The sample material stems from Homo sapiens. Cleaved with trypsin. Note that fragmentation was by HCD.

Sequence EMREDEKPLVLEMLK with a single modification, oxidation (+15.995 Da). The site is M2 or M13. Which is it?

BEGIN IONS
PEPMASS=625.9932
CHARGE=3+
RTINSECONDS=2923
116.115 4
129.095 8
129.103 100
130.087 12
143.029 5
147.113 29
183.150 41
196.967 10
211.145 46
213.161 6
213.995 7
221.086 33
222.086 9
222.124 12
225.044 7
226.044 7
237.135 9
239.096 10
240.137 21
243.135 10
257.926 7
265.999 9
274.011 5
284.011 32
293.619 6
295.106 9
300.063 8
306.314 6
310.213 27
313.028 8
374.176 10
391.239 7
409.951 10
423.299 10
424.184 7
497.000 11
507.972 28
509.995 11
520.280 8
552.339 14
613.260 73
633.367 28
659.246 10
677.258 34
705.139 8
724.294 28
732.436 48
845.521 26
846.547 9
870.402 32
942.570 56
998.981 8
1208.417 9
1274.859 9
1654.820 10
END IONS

The site is M2: EM[+15.9949]REDEKPLVLEMLK. Ion evidence (b5 at 677.258, y6 at 732.436 and y8 at 942.570) fits M2, not M13.

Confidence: 99%
Fragment annotation:
129.103,y1-H2O
130.087,y1-NH3
147.113,y1
310.213,internal PLV
374.176,internal LEM
391.239,y3
423.299,internal PLVL
520.280,y4
552.339,internal PLVLE
613.260,b5-CH4SO
633.367,y5
659.246,b5-H2O
677.258,b5
732.436,y6
845.521,y7
870.402,b7-CH4SO
942.570,y8